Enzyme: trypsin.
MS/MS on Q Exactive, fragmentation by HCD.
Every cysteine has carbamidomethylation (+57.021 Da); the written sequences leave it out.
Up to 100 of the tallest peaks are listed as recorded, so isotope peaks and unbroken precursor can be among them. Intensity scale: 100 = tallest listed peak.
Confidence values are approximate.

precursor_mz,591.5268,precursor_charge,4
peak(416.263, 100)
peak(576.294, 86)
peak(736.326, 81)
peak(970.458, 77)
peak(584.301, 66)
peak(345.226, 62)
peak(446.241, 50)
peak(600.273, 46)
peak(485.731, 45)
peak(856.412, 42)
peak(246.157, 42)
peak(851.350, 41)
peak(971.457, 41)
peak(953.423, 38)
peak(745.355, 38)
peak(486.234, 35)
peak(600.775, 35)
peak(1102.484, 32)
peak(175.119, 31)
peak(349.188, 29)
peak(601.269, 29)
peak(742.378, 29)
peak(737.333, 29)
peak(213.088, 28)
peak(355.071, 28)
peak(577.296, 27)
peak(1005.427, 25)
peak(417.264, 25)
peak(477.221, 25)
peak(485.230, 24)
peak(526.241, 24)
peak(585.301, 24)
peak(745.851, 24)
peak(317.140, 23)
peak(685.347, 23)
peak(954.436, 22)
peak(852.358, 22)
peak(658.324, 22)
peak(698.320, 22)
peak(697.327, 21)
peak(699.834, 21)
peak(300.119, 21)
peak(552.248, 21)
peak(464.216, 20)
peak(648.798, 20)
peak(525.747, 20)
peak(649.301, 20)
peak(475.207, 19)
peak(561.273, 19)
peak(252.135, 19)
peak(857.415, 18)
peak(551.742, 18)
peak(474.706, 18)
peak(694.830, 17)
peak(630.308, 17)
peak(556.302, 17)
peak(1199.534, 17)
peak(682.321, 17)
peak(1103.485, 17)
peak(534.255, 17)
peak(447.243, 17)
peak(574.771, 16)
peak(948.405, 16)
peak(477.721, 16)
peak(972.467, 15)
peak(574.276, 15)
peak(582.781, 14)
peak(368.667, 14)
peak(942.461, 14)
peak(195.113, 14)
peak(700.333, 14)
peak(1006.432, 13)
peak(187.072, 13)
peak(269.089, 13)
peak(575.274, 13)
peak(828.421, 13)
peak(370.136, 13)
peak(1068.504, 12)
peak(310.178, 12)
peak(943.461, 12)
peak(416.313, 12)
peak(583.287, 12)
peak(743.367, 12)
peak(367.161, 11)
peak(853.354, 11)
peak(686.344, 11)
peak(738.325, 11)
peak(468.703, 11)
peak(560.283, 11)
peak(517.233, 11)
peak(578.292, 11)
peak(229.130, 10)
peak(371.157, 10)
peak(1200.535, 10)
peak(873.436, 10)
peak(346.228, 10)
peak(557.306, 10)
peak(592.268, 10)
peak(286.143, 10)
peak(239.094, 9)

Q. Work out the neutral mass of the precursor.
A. Neutral mass: 2362.078 Da; formula: (m/z − 1.00728) × 4.

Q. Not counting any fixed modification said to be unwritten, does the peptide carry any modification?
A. Nope.

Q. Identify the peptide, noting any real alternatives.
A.
1. CRPAVTGNNPPPPGPDCCAVAR (prob. 99%)

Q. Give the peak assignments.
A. 175.119 = y1 | 195.113 = internal PP | 213.088 = internal PD | 229.130 = y2-NH3 | 246.157 = y2 | 252.135 = internal PPG | 317.140 = b2 | 345.226 = y3 | 346.228 = y3 M+1 | 349.188 = internal PPPG | 367.161 = internal PGPD | 368.667 = y6(2+) | 416.263 = y4 | 417.264 = y4 M+1 | 446.241 = internal PPPPG | 447.243 = internal PPPPG M+1 | 464.216 = internal PPGPD | 474.706 = y8(2+) | 475.207 = y8(2+) M+1 | 477.221 = b9-NH3(2+) | 477.721 = b9-NH3(2+) M+1 | 485.230 = b4 | 485.731 = b9(2+) | 486.234 = b9(2+) M+1 | 525.747 = b10-NH3(2+) | 534.255 = b10(2+) | 551.742 = y10(2+) | 552.248 = y10(2+) M+1 | 556.302 = a5 | 557.306 = a5 M+1 | 574.276 = b11-NH3(2+) | 576.294 = y5 | 577.296 = y5 M+1 | 582.781 = b11(2+) | 583.287 = b11(2+) M+1 | 584.301 = b5 | 585.301 = b5 M+1 | 600.273 = y11(2+) | 600.775 = y11(2+) M+1 | 648.798 = y12(2+) | 649.301 = y12(2+) M+1 | 685.347 = b6 | 686.344 = b6 M+1 | 697.327 = y13(2+) | 699.834 = b14-NH3(2+) | 700.333 = b14-NH3(2+) M+1 | 736.326 = y6 | 737.333 = y6 M+1 | 742.378 = b7 | 828.421 = a8 | 851.350 = y7 | 852.358 = y7 M+1 | 853.354 = y7 M+2 | 856.412 = b8 | 857.415 = b8 M+1 | 942.461 = a9 | 943.461 = a9 M+1 | 948.405 = y8 | 953.423 = b9-NH3 | 970.458 = b9 | 971.457 = b9 M+1 | 972.467 = b9 M+2 | 1005.427 = y9 | 1006.432 = y9 M+1 | 1102.484 = y10 | 1103.485 = y10 M+1 | 1199.534 = y11 | 1200.535 = y11 M+1

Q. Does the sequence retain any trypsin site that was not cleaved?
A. Missed cleavages: none.

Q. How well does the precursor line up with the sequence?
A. That is an error of +2.2 ppm, since the calculated m/z is 591.5255.

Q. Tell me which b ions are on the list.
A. b2, b4, b5, b6, b7, b8, b9, b10 and b11.